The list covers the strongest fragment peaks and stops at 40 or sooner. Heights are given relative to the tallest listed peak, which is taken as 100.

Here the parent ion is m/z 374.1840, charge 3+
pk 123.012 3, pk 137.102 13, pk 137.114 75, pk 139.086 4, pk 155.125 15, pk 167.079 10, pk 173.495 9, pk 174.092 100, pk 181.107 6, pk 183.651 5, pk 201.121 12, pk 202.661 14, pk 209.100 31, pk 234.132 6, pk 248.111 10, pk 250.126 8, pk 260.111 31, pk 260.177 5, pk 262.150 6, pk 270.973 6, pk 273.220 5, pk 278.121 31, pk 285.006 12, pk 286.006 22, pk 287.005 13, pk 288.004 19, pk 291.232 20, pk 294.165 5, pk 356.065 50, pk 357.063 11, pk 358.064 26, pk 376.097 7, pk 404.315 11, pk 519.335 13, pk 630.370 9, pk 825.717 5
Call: HAS[+79.9663]PEDIK[+8.0142]K[+8.0142]
Estimated confidence: 99%
Elemental formula: C32[13C]12H74N9[15N]4O18P
Theoretical neutral mass: 1119.5296 Da
Mass error: +0.5 ppm
Share of listed intensity explained: 39%
Protein match: DnaJ homolog subfamily B member 6 (DNAJB6, O75190)
Location: 13-21
What each peak is: 155.13 = y1 +K[+8.0142] | 291.23 = y2 +K[+8.0142] | 404.32 = y3 +I | 202.66 = y3(2+) | 519.34 = y4 +D | 260.18 = y4(2+) | 209.10 = b2 +HA | 376.10 = b3 +S[+79.9663] | 137.11 = y1-H2O | 273.22 = y2-H2O | 630.37 = y5-H2O | 278.12 = b3-H3PO4 | 181.11 = a2

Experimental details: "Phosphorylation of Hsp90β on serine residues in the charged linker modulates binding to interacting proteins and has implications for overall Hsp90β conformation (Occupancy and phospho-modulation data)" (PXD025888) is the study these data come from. The sample was prepared from Homo sapiens. The instrument in this experiment was Orbitrap Fusion.